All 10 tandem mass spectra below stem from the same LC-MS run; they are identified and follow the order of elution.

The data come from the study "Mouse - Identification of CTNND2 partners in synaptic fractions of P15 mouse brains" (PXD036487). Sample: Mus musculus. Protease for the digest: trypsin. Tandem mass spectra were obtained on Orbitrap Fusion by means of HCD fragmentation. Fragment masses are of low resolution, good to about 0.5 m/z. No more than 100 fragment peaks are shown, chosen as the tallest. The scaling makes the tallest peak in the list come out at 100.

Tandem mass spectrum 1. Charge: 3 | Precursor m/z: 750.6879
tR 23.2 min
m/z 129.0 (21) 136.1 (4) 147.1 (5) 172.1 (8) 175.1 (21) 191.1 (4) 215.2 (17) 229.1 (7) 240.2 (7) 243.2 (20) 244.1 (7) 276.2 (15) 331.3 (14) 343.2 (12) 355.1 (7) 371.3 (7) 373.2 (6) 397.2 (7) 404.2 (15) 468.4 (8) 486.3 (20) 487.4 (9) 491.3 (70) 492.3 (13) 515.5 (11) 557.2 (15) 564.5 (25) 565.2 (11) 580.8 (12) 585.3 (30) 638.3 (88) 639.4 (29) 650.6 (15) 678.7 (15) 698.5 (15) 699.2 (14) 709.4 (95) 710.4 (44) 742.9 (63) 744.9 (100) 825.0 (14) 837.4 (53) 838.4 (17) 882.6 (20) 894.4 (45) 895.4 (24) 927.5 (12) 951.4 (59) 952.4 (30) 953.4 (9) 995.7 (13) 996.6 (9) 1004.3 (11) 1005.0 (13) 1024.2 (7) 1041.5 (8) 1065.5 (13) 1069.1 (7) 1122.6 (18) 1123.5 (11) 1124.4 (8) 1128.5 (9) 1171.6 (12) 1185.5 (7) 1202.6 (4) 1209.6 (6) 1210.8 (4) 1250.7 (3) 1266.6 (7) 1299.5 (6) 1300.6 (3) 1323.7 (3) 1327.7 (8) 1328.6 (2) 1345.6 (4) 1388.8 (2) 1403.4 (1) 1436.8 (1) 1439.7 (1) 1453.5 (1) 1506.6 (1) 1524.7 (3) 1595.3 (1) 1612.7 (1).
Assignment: IEKDVGGNNGGSGNGGGAAFSQTR, probability 0.99
Calculated monoisotopic mass: 2249.0421 Da; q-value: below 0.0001; Organism: Mus musculus; Neutral mass: 2249.042 Da; Order not fixed by the main ion series: G6-N9, G17-A18
Peak assignments: y_1 +R (175.1); y_2 +T (276.2); y_3 +Q (404.2); y_4 +S (491.3); y_5 +F (638.3); y_6 +A (709.4); y_6(2+) (355.1); y_8 +GA (837.4); y_9 +G (894.4); y_10 +G (951.4); y_11 +N (1065.5); y_12 +G (1122.6); y_13 +S (1209.6); y_14 +G (1266.6); y_15 +G (1323.7); y_22(2+) (1004.3); y_23(2+) +E (1069.1); b_2 +IE (243.2); b_3 +K (371.3); b_4 +D (486.3); b_5 +V (585.3); b_9 (927.5); b_11 +GG (1041.5); b_12 +S (1128.5); b_13 +G (1185.5); b_14 +N (1299.5); b_14(2+) (650.6); b_15(2+) +G (678.7); b_19 (1612.7); b_4-H2O (468.4); b_16-H2O(2+) (698.5); b_18-NH3 (1524.7); a_2 (215.2); a_3 (343.2); parent-H2O(3+) (744.9); y_4 isotope (492.3); y_5 isotope (639.4); y_6 isotope (710.4); y_8 isotope (838.4); y_9 isotope (895.4); y_10 isotope (952.4); y_12 isotope (1123.5); y_13 isotope (1210.8); b_14 isotope (1300.6)

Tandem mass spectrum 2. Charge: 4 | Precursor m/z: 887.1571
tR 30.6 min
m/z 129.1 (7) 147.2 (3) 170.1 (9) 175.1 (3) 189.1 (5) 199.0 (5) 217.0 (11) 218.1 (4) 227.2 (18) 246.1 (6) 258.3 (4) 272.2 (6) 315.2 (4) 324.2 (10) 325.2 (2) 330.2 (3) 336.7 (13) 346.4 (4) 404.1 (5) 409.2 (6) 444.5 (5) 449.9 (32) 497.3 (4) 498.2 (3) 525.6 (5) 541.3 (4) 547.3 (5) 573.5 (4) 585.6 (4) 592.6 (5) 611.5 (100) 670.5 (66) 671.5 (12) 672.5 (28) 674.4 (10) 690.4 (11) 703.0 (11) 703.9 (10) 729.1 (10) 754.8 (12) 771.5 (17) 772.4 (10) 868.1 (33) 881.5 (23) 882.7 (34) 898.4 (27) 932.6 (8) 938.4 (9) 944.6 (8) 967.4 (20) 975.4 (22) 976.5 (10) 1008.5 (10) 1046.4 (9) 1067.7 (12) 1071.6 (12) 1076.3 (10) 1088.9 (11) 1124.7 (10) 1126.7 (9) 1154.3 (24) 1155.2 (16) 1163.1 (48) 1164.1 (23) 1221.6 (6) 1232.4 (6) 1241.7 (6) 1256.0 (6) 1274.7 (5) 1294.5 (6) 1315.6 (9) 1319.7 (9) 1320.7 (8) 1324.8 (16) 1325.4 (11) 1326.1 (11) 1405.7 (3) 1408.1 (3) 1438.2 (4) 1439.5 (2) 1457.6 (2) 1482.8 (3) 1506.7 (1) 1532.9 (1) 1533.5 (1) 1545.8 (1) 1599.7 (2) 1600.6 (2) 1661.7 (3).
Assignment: SEESNVKDSSCQTSNSVEKTPSPPEPEPAGTAQK, probability 0.99
Calculated monoisotopic mass: 3544.6111 Da; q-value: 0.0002; Organism: Mus musculus; Neutral mass: 3544.599 Da; Order not fixed by the main ion series: S1-E2, E3-N5, V6-Q12, S14-N15, S16-K19, P21-S22, P24-E25, P26-E27, P28-Q33
Peak assignments: y_1 +K (147.2); y_7 (672.5); y_7(2+) (336.7); y_9 +PE (898.4); y_9(2+) (449.9); y_11 +PE (1124.7); y_12 +P (1221.6); y_12(2+) (611.5); y_14 +PS (1405.7); y_15 +T (1506.7); y_19(2+) (975.4); y_21(2+) +SN (1076.3); y_22(2+) +T (1126.7); b_2 +SE (217.0); b_5 +ESN (547.3); b_12 (1294.5); b_22(2+) (1163.1); b_25(2+) +PPE (1324.8); y_9-NH3 (881.5); b_2-H2O (199.0); b_10-NH3 (1046.4); b_25-H2O(2+) (1315.6); a_2 (189.1)

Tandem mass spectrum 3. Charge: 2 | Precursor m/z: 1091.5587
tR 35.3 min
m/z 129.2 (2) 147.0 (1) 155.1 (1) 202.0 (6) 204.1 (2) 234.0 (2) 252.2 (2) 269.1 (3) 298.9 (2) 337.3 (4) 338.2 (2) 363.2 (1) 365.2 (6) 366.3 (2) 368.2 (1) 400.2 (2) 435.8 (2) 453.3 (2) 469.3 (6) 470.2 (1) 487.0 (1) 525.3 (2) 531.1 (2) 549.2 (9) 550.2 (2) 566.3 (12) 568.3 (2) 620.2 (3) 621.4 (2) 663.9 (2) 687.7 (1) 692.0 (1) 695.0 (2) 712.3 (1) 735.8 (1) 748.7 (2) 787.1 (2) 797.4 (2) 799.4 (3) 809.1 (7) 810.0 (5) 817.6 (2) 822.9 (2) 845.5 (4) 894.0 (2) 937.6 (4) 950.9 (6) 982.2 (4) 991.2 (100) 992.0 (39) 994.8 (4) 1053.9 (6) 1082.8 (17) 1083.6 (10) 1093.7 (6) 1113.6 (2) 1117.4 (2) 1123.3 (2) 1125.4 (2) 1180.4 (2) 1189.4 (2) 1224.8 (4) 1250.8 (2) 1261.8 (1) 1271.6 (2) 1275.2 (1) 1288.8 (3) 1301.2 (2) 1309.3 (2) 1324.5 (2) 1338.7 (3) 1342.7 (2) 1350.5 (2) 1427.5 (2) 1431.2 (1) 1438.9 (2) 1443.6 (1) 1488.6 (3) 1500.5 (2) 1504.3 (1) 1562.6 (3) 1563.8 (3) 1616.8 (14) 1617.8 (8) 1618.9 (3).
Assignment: SNPPGIPSSGSSRLPQPSTTSK, probability 0.99
Calculated monoisotopic mass: 2181.1026 Da; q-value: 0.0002; Organism: Mus musculus; Neutral mass: 2181.103 Da; Order not fixed by the main ion series: S1-N2, P7-G10, S11-R13, P15-Q16, P17-K22
Peak assignments: y_6 (620.2); y_8 +PQ (845.5); y_12 (1288.8); y_16 (1616.8); y_16(2+) (809.1); y_18(2+) +GI (894.0); y_20(2+) +PP (991.2); b_2 +SN (202.0); b_5 +PPG (453.3); b_6 +I (566.3); b_13 (1224.8); b_16 +LPQ (1562.6); y_20-H2O(2+) (982.2); b_6-NH3 (549.2); parent-H2O(2+) (1082.8); b_6-NH3 isotope (550.2); y_16 isotope (1617.8)

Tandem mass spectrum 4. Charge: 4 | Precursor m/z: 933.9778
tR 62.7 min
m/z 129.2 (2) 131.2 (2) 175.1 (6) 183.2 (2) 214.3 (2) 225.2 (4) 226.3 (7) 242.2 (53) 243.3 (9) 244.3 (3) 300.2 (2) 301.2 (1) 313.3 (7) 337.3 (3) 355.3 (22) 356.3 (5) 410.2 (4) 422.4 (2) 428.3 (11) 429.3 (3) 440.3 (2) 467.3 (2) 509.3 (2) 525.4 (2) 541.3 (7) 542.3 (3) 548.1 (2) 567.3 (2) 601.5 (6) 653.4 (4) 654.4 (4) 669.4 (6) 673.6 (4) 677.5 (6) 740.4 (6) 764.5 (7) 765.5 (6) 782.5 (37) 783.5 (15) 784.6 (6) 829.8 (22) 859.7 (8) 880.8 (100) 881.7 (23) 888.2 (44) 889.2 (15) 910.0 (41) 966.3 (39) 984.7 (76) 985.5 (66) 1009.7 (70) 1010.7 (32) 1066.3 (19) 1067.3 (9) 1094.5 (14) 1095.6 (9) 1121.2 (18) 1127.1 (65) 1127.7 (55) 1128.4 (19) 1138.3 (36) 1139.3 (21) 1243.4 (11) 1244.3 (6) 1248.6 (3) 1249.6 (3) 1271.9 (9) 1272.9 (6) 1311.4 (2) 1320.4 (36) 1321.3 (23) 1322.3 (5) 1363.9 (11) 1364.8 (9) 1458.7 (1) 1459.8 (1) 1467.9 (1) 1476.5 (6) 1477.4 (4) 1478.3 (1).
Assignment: IQIPDSQPQSPGPLGSLSGVGSSGGLSNRNEDNALKR, probability 0.99
Calculated monoisotopic mass: 3731.8827 Da; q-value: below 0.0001; Organism: Mus musculus; Neutral mass: 3731.882 Da; Order not fixed by the main ion series: I1-Q2, P4-D5, P8-Q9, P13-L14, G19-V20, S22-D32, N33-K36
Peak assignments: y_1 +R (175.1); y_5 (601.5); y_16(2+) (859.7); y_17(2+) +G (888.2); y_19(2+) +GV (966.3); y_20(2+) +S (1009.7); y_21(2+) +L (1066.3); y_22(3+) +S (740.4); y_23(2+) +G (1138.3); y_25(2+) +PL (1243.4); y_26(2+) +G (1271.9); y_27(2+) +P (1320.4); y_27(3+) (880.8); y_28(2+) +S (1363.9); y_30(2+) +PQ (1476.5); y_30(3+) (984.7); y_34(3+) (1127.1); b_2 +IQ (242.2); b_3 +I (355.3); b_5 +PD (567.3); b_6 +S (654.4); b_7 +Q (782.5); b_10 +PQS (1094.5); b_12 +PG (1248.6); y_27-H2O(2+) (1311.4); b_2-NH3 (225.2); b_3-H2O (337.3); b_7-H2O (764.5); b_3 isotope (356.3); b_7 isotope (783.5); b_12 isotope (1249.6)

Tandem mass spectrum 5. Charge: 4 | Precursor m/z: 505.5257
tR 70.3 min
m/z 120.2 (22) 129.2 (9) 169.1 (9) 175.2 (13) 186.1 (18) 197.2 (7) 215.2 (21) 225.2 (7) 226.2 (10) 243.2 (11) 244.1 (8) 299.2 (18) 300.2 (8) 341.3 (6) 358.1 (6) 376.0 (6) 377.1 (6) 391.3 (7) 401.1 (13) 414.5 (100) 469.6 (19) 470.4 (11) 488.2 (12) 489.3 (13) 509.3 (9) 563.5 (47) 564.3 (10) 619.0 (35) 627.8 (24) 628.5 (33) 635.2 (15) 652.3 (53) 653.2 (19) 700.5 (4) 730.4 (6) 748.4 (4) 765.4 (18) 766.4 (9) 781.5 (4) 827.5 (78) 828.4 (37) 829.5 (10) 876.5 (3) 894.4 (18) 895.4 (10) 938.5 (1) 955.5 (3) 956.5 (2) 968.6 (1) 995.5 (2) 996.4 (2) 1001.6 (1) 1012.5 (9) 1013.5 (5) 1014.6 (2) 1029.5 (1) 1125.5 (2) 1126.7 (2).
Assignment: KDNFFIELGQPQWLKR, probability 0.99
Calculated monoisotopic mass: 2018.0738 Da; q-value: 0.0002; Neutral mass: 2018.074 Da; Order not fixed by the main ion series: K1-N3, Q12-K15
Peak assignments: y_1 +R (175.2); y_5 (730.4); y_6 +P (827.5); y_6(2+) (414.5); y_7 +Q (955.5); y_8 +G (1012.5); y_9(2+) +L (563.5); y_9(3+) (376.0); y_10(2+) +E (627.8); b_3 +KDN (358.1); b_5 +FF (652.3); b_6 +I (765.4); b_7 +E (894.4); y_10-H2O(2+) (619.0); b_2-H2O (226.2); b_3-NH3 (341.3); b_4-NH3 (488.2); b_5-NH3 (635.2); b_6-NH3 (748.4); b_7-H2O (876.5); b_12-H2O(2+) (700.5); imm. F (120.2); b_5 isotope (653.2); b_6 isotope (766.4); y_6 isotope (828.4); b_7 isotope (895.4); y_7 isotope (956.5); y_8 isotope (1013.5)

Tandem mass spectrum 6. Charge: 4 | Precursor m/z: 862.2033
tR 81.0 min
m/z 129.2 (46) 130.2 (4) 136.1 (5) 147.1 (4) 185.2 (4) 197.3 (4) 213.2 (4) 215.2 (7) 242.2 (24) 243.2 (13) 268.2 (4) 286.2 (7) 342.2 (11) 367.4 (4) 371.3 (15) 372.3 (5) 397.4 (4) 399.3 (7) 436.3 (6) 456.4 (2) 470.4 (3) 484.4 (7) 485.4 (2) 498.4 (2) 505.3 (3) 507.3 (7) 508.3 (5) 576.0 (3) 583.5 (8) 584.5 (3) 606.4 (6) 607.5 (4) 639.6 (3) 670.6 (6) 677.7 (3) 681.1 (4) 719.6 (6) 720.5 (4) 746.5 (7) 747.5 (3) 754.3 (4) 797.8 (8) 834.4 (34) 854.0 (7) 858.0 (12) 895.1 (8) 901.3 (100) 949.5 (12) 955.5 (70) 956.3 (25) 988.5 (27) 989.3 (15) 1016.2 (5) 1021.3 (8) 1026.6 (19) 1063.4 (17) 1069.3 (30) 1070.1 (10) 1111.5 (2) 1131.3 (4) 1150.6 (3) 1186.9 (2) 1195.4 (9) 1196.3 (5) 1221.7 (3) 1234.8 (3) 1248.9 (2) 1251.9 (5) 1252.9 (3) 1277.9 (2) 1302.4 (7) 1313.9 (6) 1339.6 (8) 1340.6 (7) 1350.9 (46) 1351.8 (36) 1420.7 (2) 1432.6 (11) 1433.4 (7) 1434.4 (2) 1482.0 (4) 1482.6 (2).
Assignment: LKEIVYPTIEETHWLSNLESTHWLEHIK, probability 0.99
Calculated monoisotopic mass: 3444.7718 Da; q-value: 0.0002; Organism: Mus musculus; Neutral mass: 3444.784 Da; Order not fixed by the main ion series: L1-K2, P7-T8, E10-W14, L15-E19, S20-W23, L24-E25, H26-I27
Peak assignments: y_1 +K (147.1); y_3 +HI (397.4); y_5 +LE (639.6); y_9 (1150.6); y_14(2+) (854.0); y_19(2+) (1195.4); y_20(2+) +I (1251.9); y_22(2+) +PT (1350.9); y_22(3+) (901.3); y_23(2+) +Y (1432.6); y_23(3+) (955.5); y_24(2+) +V (1482.0); y_24(3+) (988.5); y_26(3+) +EI (1069.3); b_2 +LK (242.2); b_3 +E (371.3); b_4 +I (484.4); b_5 +V (583.5); b_6 +Y (746.5); y_1-H2O (129.2); y_23-H2O(3+) or y_23-NH3(3+) (949.5); parent-H2O(4+) (858.0); imm. Y (136.1); b_3 isotope (372.3); b_4 isotope (485.4); b_5 isotope (584.5); b_6 isotope (747.5)

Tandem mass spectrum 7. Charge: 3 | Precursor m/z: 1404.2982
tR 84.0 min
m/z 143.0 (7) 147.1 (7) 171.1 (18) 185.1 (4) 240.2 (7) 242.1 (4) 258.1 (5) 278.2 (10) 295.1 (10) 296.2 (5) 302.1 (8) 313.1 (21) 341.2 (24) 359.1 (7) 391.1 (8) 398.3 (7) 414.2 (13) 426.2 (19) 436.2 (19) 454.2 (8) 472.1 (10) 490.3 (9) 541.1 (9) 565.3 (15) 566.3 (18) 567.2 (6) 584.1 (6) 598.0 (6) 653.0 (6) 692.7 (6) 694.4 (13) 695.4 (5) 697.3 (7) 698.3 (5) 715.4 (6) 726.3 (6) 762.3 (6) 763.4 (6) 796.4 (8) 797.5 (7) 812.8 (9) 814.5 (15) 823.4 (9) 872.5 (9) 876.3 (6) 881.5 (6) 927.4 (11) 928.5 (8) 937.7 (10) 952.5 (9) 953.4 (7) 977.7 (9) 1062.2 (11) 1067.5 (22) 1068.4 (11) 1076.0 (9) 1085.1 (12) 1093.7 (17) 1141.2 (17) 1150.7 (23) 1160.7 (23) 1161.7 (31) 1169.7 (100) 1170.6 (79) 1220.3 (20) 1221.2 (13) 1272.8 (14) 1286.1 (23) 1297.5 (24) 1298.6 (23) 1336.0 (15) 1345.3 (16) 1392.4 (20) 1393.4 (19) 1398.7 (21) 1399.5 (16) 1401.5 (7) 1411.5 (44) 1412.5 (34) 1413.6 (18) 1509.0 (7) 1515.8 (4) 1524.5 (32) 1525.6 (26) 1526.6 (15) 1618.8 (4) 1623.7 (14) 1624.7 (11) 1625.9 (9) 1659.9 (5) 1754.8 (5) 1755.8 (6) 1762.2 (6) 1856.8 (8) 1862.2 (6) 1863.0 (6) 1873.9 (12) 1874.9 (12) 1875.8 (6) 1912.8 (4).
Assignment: VASTMSGGANTMIEHGDTLPSQLGTMVINTEDEEEEGTMK, probability 0.99
Calculated monoisotopic mass: 4209.8698 Da; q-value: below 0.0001; Organism: Mus musculus; Neutral mass: 4209.873 Da; Order not fixed by the main ion series: V1-A2, S6-A9, T11-L19, P20-Q22, G24-T25, T30-E31, G37-T38
Peak assignments: y_1 +K (147.1); y_2 +M (278.2); y_4 +GT (436.2); y_5 +E (565.3); y_6 +E (694.4); y_7 +E (823.4); y_8 +E (952.5); y_9 +D (1067.5); y_11 +TE (1297.5); y_12 +N (1411.5); y_13 +I (1524.5); y_14 +V (1623.7); y_15 +M (1754.8); y_17 +GT (1912.8); y_21(2+) (1169.7); b_2 +VA (171.1); b_3 +S (258.1); b_4 +T (359.1); b_5 +M (490.3); b_9 (762.3); b_10 +N (876.3); b_19 (1873.9); b_19(2+) (937.7); b_22(2+) +PSQ (1093.7); y_21-H2O(2+) (1160.7); b_3-H2O (240.2); b_4-H2O (341.2); b_19-NH3 (1856.8); b_23-H2O(2+) (1141.2); a_2 (143.0); b_26-NH3(2+) or b_26-H2O(2+) (1286.1); y_6 isotope (695.4); y_8 isotope (953.4); y_9 isotope (1068.4); y_11 isotope (1298.6); y_12 isotope (1412.5); y_13 isotope (1525.6); y_14 isotope (1624.7); y_15 isotope (1755.8); b_19 isotope (1874.9)

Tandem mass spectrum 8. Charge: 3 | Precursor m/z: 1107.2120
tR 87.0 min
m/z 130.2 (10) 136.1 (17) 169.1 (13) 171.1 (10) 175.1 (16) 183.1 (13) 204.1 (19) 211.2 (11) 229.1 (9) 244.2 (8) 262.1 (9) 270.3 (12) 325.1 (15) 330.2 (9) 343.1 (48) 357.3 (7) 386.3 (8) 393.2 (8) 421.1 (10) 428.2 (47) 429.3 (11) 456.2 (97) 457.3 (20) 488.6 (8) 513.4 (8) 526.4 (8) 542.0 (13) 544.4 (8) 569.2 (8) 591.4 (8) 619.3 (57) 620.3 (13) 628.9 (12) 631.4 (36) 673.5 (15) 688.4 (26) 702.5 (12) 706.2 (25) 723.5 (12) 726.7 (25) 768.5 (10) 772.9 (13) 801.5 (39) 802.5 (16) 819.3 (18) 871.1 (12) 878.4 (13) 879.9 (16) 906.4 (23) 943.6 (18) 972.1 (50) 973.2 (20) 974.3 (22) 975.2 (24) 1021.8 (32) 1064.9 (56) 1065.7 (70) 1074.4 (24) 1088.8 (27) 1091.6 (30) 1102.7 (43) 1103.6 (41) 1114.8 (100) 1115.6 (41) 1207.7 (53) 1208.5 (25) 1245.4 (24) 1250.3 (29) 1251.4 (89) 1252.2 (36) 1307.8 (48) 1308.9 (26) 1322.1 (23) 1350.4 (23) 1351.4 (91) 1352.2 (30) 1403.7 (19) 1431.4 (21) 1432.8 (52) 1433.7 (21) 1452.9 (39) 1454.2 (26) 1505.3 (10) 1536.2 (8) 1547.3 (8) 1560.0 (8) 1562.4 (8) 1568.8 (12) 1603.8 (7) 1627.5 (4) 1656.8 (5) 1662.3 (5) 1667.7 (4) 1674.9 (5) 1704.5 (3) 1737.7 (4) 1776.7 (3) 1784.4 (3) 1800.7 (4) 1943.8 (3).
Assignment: [Gln->pyro-Glu]-QSSGLYSLSSVVSVTSSSQPVTCNVAHPATNTK, probability 0.99
Calculated monoisotopic mass: 3318.6038 Da; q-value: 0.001; Neutral mass: 3318.614 Da; Order not fixed by the main ion series: Q1-G4, S10-V11, T15-S17, S18-Q19, P20-V21, T22-A26, P28-K33
Peak assignments: y_6 (631.4); y_7 +H (768.5); y_12(2+) (628.9); y_14 +PV (1452.9); y_16 +SQ (1667.7); y_19(2+) +TSS (972.1); y_20(2+) +V (1021.8); y_21(2+) +S (1064.9); y_22(2+) +V (1114.8); y_24(2+) +SV (1207.7); y_25(2+) +S (1251.4); y_26(2+) +L (1307.8); y_27(2+) +S (1351.4); y_28(2+) +Y (1432.8); b_4 (343.1); b_5 +L (456.2); b_6 +Y (619.3); b_7 +S (706.2); b_8 +L (819.3); b_9 +S (906.4); y_1-NH3 (130.2); y_17-NH3 (1737.7); b_4-H2O (325.1); b_7-H2O (688.4); b_8-H2O (801.5); a_2 (171.1); a_6 (591.4); y_17(2+) or a_9 (878.4); imm. Y (136.1); b_5 isotope (457.3); b_6 isotope (620.3); b_8-H2O isotope (802.5)

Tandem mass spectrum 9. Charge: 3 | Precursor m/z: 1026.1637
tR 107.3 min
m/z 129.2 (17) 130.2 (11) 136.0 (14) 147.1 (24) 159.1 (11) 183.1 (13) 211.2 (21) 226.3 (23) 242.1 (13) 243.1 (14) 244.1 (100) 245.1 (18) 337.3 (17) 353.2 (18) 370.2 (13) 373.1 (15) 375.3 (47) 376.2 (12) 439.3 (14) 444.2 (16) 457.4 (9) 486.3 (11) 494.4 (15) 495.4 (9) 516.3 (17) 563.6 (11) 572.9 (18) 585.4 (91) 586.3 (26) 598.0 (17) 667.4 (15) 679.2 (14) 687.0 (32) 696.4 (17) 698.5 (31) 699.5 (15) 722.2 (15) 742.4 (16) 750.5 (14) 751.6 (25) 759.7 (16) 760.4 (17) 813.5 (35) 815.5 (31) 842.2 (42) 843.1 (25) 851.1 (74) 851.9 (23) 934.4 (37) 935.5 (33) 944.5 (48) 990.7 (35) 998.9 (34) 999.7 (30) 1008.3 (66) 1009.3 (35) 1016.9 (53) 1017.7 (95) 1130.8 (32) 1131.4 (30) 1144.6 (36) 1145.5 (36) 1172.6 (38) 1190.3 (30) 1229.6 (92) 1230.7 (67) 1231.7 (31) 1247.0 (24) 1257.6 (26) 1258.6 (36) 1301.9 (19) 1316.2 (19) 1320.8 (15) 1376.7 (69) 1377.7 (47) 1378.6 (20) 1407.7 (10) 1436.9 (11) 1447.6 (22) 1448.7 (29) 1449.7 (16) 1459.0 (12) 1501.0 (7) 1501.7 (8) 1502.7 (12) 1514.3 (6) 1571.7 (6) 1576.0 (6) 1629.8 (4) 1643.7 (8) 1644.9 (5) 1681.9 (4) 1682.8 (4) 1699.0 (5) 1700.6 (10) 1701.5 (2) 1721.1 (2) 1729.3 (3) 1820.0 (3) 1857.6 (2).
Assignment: NGATGPHSPDPLLDEQAFGDLMDLPIMPK, probability 0.99
Calculated monoisotopic mass: 3075.4682 Da; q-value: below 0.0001; Organism: Mus musculus; Neutral mass: 3075.469 Da; Order not fixed by the main ion series: N1-A3, T4-D10, D20-L21, P25-I26
Peak assignments: y_1 +K (147.1); y_2 +P (244.1); y_3 +M (375.3); y_5 +PI (585.4); y_6 +L (698.5); y_7 +D (813.5); y_8 +M (944.5); y_10 +DL (1172.6); y_11 +G (1229.6); y_12 +F (1376.7); y_13 +A (1447.6); y_14 +Q (1576.0); y_16 +DE (1820.0); b_3 +NGA (243.1); b_10 (934.4); b_11(2+) +P (516.3); b_12 +L (1144.6); b_12(2+) (572.9); b_13 +L (1257.6); b_14(2+) +D (687.0); b_15 +E (1501.7); b_15(2+) (751.6); b_16 +Q (1629.8); b_16(2+) (815.5); b_17(2+) +A (851.1); b_23(2+) (1190.3); b_24(2+) +L (1247.0); y_1-H2O (129.2); b_15-H2O(2+) (742.4); y_3 isotope (376.2); y_5 isotope (586.3); y_6 isotope (699.5); y_11 isotope (1230.7); y_12 isotope (1377.7)

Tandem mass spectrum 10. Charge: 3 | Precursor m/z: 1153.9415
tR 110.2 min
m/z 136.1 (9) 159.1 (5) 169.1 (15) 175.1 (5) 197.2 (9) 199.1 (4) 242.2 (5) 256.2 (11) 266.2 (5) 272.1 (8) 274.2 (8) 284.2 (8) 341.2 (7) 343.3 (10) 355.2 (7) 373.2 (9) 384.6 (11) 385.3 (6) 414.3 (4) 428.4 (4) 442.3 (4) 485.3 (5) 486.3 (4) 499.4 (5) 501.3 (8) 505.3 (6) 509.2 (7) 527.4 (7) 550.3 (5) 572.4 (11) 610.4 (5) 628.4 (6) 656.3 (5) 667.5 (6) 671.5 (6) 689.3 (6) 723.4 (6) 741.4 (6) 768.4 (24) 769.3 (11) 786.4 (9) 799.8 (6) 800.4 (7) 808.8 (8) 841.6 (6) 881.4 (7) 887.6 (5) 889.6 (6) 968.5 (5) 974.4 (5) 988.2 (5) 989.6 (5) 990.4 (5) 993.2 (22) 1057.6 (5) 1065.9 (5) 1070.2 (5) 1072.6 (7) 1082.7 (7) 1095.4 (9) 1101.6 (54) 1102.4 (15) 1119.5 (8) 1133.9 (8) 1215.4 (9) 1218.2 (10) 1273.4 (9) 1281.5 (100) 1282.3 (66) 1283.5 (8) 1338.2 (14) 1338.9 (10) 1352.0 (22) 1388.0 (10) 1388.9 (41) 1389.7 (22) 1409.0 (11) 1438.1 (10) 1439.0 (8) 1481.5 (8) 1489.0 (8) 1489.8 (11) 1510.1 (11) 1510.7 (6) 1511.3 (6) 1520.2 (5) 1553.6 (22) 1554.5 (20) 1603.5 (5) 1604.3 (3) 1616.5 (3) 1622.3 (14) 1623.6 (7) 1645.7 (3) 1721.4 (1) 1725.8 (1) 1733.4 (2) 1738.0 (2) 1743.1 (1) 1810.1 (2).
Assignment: SAPVSGSVTIPVLFNESTMAQLNGELQALTEKK, probability 0.90
Calculated monoisotopic mass: 3458.7967 Da; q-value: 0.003; Organism: Mus musculus; Neutral mass: 3458.803 Da; Order not fixed by the main ion series: S1-A2, P11-Q27, A28-L29, T30-K33
Peak assignments: y_4 (505.3); y_6 +AL (689.3); y_23(2+) (1281.5); y_24(2+) +I (1338.2); y_25(2+) +T (1388.0); y_26(2+) +V (1438.1); y_27(2+) +S (1481.5); y_28(2+) +G (1510.1); y_29(2+) +S (1553.6); y_31(3+) +PV (1101.6); b_2 +SA (159.1); b_3 +P (256.2); b_4 +V (355.2); b_5 +S (442.3); b_6 +G (499.4); b_8(2+) +SV (343.3); b_9 +T (786.4); y_6-H2O (671.5); b_8-H2O (667.5); b_9-H2O (768.4); b_10-H2O (881.4); a_5 (414.3); b_12 or y_31-H2O(3+) (1095.4); b_9-H2O isotope (769.3)